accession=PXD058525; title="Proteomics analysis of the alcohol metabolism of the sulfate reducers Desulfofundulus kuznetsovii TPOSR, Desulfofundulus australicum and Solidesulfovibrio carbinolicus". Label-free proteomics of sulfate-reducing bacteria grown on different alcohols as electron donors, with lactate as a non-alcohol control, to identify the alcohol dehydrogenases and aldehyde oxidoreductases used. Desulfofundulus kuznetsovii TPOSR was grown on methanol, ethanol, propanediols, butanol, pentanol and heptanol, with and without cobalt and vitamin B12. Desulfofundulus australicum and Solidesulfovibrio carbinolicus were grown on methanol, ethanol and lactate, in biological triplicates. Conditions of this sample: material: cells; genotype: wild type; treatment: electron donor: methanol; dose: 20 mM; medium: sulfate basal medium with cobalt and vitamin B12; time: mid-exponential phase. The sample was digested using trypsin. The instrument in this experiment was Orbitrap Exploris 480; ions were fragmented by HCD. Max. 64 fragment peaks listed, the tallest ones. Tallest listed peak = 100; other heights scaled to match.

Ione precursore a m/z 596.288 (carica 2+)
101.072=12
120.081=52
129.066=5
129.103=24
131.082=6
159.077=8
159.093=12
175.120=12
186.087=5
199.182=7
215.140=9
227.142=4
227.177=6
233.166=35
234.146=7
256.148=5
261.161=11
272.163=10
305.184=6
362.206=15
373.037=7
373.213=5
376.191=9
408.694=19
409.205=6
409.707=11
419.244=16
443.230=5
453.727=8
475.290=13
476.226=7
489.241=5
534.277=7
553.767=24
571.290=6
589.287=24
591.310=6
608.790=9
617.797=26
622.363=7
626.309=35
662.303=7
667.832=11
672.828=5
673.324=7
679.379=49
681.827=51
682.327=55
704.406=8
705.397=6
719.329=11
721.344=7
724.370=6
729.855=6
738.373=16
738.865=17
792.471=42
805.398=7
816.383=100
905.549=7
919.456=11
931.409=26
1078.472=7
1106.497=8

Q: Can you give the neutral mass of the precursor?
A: From (m/z − 1.00728) × 2 we get 1190.561 Da.

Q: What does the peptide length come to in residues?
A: Its length is 9 residues.

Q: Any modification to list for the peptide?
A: None.

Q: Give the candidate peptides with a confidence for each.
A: LFDPGWWDR, near certain, 99%

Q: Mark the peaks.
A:
Imm-F	120.081
Imm-W	159.093
y1	175.120
a2	233.166
b2	261.161
b3	376.191
y6++	408.694
y3	476.226
y4	662.303
y5	719.329
y6	816.383
y7	931.409
y8	1078.472

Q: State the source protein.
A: PilZ domain-containing protein (C3Y92_12035, A0A4P6I5W5, Solidesulfovibrio carbinolicus), residues 16 to 24.

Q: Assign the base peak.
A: That's y6 at m/z 816.383, in other words the last 6 residues (PGWWDR), charge 1+.